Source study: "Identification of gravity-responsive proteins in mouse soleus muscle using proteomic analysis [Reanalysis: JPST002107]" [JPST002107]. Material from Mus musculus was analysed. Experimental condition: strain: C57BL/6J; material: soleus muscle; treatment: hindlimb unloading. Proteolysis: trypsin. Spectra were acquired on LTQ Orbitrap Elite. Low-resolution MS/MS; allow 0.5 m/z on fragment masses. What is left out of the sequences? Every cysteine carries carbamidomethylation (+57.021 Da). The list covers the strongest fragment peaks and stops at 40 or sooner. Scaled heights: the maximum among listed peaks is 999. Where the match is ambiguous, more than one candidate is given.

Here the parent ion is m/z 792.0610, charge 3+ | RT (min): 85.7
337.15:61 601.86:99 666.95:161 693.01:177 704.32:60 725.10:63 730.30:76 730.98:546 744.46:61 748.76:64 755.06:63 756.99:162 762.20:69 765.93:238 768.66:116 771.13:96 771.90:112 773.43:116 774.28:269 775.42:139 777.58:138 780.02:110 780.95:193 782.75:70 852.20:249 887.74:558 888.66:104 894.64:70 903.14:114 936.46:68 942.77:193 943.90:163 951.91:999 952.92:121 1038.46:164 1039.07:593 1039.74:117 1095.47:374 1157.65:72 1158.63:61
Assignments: none made
Best hit: no confident match
Observed mass: 2373.161 Da